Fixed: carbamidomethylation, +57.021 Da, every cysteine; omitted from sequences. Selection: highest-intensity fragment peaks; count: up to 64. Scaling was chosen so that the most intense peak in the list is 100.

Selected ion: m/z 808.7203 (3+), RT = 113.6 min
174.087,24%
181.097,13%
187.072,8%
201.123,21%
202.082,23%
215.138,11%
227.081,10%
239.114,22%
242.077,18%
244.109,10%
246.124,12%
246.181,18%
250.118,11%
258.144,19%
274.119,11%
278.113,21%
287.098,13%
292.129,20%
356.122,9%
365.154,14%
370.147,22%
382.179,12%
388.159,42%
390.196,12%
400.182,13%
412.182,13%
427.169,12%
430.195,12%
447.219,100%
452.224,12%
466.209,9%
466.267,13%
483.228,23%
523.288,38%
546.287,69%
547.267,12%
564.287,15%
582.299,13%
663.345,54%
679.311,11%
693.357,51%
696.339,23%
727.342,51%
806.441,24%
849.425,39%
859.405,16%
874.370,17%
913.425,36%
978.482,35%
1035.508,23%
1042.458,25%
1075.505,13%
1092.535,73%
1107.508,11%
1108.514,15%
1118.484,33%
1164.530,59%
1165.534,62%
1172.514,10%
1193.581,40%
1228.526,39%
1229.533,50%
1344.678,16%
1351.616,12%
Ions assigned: 390.196 y3; 447.219 y4; 546.287 y5; 693.357 y6; 806.441 y7; 978.482 y9; 1035.508 y10; 1092.535 y11; 1193.581 y12; 727.342 y21+++; 382.179 b3; 483.228 b4; 582.299 b5; 696.339 b6; 859.405 b7; 1118.484 b10; 258.144 y2-H2O; 430.195 y4-NH3; 452.224 y8-H2O++; 1075.505 y11-NH3; 913.425 y18-NH3++; 365.154 b3-NH3; 466.209 b4-NH3; 564.287 b5-H2O; 679.311 b6-NH3; 201.123 internal TV; 215.138 internal LT; 239.114 internal HT; 250.118 internal NY-CO; 278.113 internal NY; 287.098 internal GGGD; 400.182 internal VGNE
Best hit: SR(+0.98)HTVNYGSDLTGGGDLFVGNEK (99%)
Formula: C103H158N30O38
Theoretical neutral mass: 2423.1353 Da
Matched intensity: 54%
Backbone bonds with an ion: 16 of 22
Protein's organism: Homo sapiens
Precursor neutral mass: 2423.139 Da

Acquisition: Sampled organism(s): Homo sapiens. Experimental condition: material: colon mucosa biopsy; clinical group: rheumatoid arthritis, gastrointestinal healthy; method: label-free LC-MS/MS, Q Exactive Plus, positive DDA. MS/MS fragmentation: HCD.